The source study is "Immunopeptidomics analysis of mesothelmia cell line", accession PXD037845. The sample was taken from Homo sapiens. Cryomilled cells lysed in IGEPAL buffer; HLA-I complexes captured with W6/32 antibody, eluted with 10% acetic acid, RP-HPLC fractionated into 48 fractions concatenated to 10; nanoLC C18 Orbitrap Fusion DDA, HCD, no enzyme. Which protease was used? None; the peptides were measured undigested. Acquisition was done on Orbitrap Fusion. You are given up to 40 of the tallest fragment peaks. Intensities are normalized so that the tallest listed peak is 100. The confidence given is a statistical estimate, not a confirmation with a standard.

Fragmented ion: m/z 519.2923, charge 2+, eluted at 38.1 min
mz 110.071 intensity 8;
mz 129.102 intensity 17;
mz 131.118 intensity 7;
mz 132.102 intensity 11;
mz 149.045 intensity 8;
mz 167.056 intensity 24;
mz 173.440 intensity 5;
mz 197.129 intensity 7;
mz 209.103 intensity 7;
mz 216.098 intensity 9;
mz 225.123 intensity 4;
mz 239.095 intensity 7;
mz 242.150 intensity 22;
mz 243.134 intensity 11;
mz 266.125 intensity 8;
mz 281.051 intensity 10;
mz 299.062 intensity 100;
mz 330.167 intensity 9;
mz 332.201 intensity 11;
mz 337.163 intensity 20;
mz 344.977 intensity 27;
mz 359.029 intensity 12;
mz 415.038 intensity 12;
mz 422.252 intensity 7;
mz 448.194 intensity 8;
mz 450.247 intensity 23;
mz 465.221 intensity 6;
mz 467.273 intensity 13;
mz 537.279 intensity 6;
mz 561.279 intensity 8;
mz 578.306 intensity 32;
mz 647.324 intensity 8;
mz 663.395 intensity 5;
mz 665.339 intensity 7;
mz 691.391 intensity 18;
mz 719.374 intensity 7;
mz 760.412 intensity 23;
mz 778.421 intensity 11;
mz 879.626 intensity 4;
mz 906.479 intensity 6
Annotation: y1 +L = 132.102 | b2 +LQ = 242.150 | b4 +AH = 450.247 | b5 +Q = 578.306 | b6 +L = 691.391 | b7 +S = 778.421 | b8 +Q = 906.479 | y2-NH3 = 243.134 | y3-NH3 = 330.167 | b2-NH3 = 225.123 | b5-NH3 = 561.279 | b7-H2O = 760.412 | a4 = 422.252 | a6 = 663.395 | int. QAH = 337.163 | int. QAHQ = 465.221 | Imm-H = 110.071
First choice: LQAHQLSQL
Estimated confidence: confident, 99%
Lower-ranked matches: -
Formula: C45H76N14O14
Calculated mass: 1036.5665 Da
Precursor error: +3.4 ppm
Share of listed intensity explained: 41%
Protein: TLE family member 5 (TLE5, Q08117)
Protein positions: 127-135
Precursor neutral mass: 1036.570 Da